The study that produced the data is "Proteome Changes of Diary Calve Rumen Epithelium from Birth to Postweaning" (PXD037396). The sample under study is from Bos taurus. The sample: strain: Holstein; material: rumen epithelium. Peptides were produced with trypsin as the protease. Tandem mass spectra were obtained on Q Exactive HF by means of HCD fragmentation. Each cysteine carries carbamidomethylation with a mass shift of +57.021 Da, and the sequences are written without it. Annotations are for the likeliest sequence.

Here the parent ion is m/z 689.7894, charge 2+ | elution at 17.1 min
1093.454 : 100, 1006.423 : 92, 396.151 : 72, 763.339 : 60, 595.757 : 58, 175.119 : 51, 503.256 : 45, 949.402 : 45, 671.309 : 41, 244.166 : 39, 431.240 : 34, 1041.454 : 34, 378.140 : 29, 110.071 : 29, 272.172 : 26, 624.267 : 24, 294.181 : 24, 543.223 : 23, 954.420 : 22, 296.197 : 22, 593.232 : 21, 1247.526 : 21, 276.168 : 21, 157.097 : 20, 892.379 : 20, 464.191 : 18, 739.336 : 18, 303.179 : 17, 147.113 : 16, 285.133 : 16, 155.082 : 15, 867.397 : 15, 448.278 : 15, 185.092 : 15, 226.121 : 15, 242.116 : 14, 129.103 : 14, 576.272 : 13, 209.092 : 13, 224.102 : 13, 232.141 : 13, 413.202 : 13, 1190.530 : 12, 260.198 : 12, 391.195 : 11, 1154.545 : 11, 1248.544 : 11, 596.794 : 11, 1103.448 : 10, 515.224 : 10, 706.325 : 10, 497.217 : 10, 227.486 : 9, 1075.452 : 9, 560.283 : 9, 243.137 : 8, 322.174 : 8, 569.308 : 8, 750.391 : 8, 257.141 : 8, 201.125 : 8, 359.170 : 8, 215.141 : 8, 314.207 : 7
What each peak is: 175.119: y1 | 464.191: y3 | 593.232: y4 | 595.757: y11(2+) | 624.267: y12(2+) | 763.339: y6 | 892.379: y7 | 949.402: y8 | 1006.423: y9 | 1075.452: y10-H2O | 1093.454: y10 | 1247.526: y12
Peptide candidates:
- MGPSGGEGLECER (prob. 0.99)
Mods: only the fixed ones | Calculated monoisotopic mass: 1377.5653 Da | Precursor error: -0.8 ppm | Share of listed intensity explained: 36% | Cleavages seen: 10 of 12 | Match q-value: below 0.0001 | Taxon: Bos taurus | Order taken from the database: G8-L9, C11-E12